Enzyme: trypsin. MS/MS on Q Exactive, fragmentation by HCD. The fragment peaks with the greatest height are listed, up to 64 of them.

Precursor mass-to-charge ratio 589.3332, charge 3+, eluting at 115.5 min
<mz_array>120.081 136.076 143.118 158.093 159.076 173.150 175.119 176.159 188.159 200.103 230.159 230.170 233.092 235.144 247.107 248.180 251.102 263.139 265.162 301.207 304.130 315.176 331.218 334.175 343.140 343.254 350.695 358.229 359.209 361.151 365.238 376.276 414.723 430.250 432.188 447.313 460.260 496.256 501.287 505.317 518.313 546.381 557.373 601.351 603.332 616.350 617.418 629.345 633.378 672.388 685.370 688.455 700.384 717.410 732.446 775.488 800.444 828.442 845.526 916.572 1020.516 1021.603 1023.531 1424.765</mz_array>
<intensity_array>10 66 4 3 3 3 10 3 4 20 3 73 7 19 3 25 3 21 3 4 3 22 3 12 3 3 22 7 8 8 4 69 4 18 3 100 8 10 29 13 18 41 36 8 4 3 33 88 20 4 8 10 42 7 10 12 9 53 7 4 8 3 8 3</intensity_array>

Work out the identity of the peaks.
376.276 -> y1 | 447.313 -> y2 | 546.381 -> y3 | 617.418 -> y4 | 688.455 -> y5 | 775.488 -> y6 | 301.207 -> b1 | 430.250 -> b2 | 501.287 -> b3 | 629.345 -> b4 | 700.384 -> b5 | 828.442 -> b6 | 601.351 -> a4 | 672.388 -> a5 | 800.444 -> a6 | 159.076 -> int(SA) | 200.103 -> int(AQ) | 233.092 -> int(YS-H2O) | 251.102 -> int(YS) | 136.076 -> imm(Y) | 230.170 -> whole tag

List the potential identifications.
[TMT6plex]-AEAQAQYSAAVAK[TMT6plex] (prob. 99%)

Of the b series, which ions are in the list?
b1, b2, b3, b4, b5 and b6.

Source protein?
Inter-alpha-trypsin inhibitor heavy chain H4 (ITIH4, Q14624), residues 99 to 111.

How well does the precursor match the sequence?
That is an error of +0.1 ppm, since the calculated m/z is 589.3331.

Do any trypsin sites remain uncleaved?
No.